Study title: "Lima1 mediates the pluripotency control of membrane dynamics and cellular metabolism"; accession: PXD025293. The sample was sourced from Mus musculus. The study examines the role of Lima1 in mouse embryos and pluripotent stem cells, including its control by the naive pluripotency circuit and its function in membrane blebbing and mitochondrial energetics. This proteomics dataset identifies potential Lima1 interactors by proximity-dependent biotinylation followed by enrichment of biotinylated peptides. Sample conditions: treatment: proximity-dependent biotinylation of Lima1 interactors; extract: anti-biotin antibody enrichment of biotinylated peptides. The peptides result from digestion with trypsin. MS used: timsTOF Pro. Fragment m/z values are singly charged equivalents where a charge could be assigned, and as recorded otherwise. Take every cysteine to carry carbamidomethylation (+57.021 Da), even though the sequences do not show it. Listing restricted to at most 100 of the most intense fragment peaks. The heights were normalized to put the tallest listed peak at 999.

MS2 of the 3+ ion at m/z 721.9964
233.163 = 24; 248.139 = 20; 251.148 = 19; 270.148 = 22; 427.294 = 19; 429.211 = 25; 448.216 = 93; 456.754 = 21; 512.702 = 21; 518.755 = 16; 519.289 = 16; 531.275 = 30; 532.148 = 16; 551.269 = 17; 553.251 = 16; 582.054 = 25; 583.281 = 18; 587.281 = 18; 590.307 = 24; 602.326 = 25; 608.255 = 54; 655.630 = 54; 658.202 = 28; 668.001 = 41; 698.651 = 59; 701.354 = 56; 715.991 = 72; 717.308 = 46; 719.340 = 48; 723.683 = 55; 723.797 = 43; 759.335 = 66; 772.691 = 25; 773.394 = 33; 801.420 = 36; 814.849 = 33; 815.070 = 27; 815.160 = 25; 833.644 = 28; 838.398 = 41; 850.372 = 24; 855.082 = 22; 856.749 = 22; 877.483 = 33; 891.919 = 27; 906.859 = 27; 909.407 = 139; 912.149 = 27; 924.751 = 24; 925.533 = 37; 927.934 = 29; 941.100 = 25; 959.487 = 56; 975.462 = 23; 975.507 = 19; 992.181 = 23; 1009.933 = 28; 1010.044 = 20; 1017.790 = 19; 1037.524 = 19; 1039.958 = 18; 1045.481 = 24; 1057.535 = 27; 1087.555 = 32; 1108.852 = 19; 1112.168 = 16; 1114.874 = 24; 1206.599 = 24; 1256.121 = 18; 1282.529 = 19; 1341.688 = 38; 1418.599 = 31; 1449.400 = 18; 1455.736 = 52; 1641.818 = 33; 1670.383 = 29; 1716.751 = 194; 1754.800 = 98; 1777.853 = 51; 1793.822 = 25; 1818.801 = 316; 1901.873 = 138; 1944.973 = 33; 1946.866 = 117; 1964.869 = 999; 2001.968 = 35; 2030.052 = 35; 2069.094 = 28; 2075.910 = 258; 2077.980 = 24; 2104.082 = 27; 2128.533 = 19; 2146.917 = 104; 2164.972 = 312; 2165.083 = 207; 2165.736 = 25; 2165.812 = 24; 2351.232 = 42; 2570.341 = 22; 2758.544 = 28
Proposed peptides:
- AQFTAQVHHFM(+15.99)ELCWDK, very strong
Mods: oxidation on M11; Chemical formula: C97H138N26O27S2; Mass error: +0.3 ppm; Explained intensity: 38%; Backbone bonds with an ion: 8 of 16; Source protein: Mitochondrial import inner membrane translocase subunit Tim8 B (Timm8b, P62077); Taxon: Mus musculus; Order not shown by the fragments: A1-Q2, A5-Q6, H8-M11, E12-L13, W15-K17
Marked peaks: y15 1964.869; y16-NH3 2075.910; b14 1716.751; y14++ 909.407; y15-H2O 1946.866; b4 448.216; precursor-H2O+++ 715.991; y11++ 759.335; y15+++ 655.630; y4 608.255; y12-NH3++ 814.849; y10 1418.599; y6 850.372